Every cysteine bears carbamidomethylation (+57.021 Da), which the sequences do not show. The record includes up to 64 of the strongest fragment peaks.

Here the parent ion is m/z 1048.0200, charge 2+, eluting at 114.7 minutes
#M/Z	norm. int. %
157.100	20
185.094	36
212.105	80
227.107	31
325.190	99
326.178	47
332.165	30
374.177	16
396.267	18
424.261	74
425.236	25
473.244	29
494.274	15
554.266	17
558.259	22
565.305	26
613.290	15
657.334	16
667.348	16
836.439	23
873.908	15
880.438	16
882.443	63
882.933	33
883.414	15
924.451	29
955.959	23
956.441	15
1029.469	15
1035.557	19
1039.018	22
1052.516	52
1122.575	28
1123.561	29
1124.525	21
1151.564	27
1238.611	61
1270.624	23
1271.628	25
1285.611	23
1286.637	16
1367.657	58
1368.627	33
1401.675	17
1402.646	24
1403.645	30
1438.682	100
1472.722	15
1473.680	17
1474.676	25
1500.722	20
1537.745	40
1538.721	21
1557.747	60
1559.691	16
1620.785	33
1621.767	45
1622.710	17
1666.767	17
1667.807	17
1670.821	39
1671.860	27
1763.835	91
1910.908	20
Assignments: 554.266 -> y(4); 667.348 -> y(5) +L; 924.451 -> y(7) +QE; 1052.516 -> y(8) +Q; 1151.564 -> y(9) +V; 1238.611 -> y(10) +S; 1367.657 -> y(11) +E; 1438.682 -> y(12) +A; 1537.745 -> y(13) +V; 1666.767 -> y(14) +E; 1763.835 -> y(15) +P; 882.443 -> y(15)++; 1910.908 -> y(16) +F; 955.959 -> y(16)++; 185.094 -> b(2) +SP; 332.165 -> b(3) +F; 558.259 -> b(5) +PE; 657.334 -> b(6) +V; 1670.821 -> b(15); 873.908 -> y(15)-NH3++; 157.100 -> a(2); 1039.018 -> precursor-H2O++; 374.177 -> int. FPE; 473.244 -> int. FPEV; 613.290 -> int. PEVAES
Potential peptides:
- SPFPEVAESVQQELESYR, very high, 99%
Modifications: none | Calculated mass: 2093.9906 Da | Backbone bonds with an ion: 13 of 17 | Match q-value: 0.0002 | Protein match: Sec1 family domain-containing protein 1 (SCFD1, Q8WVM8) | Neutral mass: 2094.025 Da | Cleavage: one end was not made by the enzyme | Order taken from the database: S1-P2, Q12-E13, S16-R18

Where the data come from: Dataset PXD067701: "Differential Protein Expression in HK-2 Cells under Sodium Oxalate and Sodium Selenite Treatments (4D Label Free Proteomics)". Species: Homo sapiens. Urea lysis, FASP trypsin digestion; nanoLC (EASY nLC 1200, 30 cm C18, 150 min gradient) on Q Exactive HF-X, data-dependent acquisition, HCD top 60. Sample details: strain: HK-2; material: cells. The protease here was trypsin. For these spectra the fragmentation method was HCD.